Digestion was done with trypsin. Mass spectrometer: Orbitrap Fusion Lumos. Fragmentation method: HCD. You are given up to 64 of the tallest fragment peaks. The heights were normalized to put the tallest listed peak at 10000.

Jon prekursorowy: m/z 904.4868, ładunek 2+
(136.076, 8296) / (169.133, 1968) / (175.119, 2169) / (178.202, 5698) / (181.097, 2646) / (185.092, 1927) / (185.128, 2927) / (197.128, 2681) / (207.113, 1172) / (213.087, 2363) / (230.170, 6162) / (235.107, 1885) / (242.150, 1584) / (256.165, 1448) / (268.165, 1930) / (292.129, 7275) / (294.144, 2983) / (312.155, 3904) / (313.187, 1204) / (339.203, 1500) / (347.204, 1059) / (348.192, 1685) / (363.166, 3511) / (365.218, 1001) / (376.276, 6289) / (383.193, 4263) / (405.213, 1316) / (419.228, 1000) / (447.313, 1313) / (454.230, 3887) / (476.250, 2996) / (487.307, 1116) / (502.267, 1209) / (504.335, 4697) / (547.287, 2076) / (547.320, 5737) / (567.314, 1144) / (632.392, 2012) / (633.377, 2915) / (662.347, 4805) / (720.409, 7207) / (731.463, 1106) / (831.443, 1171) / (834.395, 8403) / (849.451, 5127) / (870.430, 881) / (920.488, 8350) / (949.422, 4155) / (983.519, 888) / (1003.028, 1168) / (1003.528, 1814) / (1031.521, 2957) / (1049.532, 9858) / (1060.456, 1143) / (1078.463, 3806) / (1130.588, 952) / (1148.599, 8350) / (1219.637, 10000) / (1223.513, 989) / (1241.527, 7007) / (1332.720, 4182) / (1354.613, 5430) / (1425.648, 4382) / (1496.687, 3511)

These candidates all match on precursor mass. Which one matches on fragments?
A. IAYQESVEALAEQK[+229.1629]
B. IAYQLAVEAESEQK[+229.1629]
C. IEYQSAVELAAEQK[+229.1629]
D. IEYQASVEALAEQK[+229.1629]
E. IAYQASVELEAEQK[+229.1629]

Choice B, IAYQLAVEAESEQK[+229.1629].

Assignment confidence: 0.99
Annotated peaks:
136.076 → immonium Y
185.128 → b2
207.113 → internal AY-CO
230.170 → tag ion
235.107 → internal AY
242.150 → internal QL
292.129 → internal YQ
313.187 → internal QLA
348.192 → b3
363.166 → internal AYQ
376.276 → y1
405.213 → internal YQL
476.250 → b4
487.307 → y2-NH3
504.335 → y2
633.377 → y3
720.409 → y4
831.443 → y5-H2O
849.451 → y5
920.488 → y6
1031.521 → y7-H2O
1049.532 → y7
1130.588 → y8-H2O
1148.599 → y8
1219.637 → y9
1332.720 → y10